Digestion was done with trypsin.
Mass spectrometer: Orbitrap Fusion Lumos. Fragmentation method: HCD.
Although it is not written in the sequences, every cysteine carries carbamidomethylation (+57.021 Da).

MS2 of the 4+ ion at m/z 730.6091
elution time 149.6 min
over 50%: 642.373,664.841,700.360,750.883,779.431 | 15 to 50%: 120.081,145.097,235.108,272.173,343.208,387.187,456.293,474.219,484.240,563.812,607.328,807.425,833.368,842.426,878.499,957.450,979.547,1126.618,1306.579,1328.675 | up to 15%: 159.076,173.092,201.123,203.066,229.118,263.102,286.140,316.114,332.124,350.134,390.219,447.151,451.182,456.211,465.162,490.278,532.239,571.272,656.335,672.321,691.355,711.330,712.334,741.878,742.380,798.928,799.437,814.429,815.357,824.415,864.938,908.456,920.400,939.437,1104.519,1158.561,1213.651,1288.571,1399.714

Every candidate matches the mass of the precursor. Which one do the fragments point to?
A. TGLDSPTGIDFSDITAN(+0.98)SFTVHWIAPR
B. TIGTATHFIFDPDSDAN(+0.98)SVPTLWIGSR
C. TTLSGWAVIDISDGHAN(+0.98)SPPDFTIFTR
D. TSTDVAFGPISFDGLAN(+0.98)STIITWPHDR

Candidate A, TGLDSPTGIDFSDITAN(+0.98)SFTVHWIAPR.

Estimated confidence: 99%
Peaks accounted for: y2 at 272.173, y3 at 343.208, y4 at 456.293, y5 at 642.373, y6 at 779.431, y6^2 at 390.219, y7 at 878.499, y8 at 979.547, y8^2 at 490.278, y9 at 1126.618, y9^2 at 563.812, y10 at 1213.651, y10^2 at 607.328, y11 at 1328.675, y11^2 at 664.841, y12 at 1399.714, y12^2 at 700.360, y13^2 at 750.883, y14^2 at 807.425, y15^2 at 864.938, y16^2 at 908.456, b2 at 159.076, b4 at 387.187, b5 at 474.219, b6 at 571.272, b7 at 672.321, b9 at 842.426, b10 at 957.450, b11 at 1104.519, b13 at 1306.579, y12-18^2 at 691.355, y13-18^2 at 741.878, b5-18 at 456.211, b8-18 at 711.330, b9-18 at 824.415, b10-18 at 939.437, b13-18 at 1288.571, a9 at 814.429, int. TA-28 at 145.097, int. TA at 173.092, int. TV at 201.123, int. DS at 203.066, int. LD at 229.118, int. FS at 235.108, int. DF at 263.102, int. GLD at 286.140, int. DFS-18 at 332.124, int. DFS at 350.134, int. N(+0.98)SFT at 451.182, int. DFSD at 465.162, int. PTGID at 484.240, Imm-F at 120.081, y13-18^2 isotope at 742.380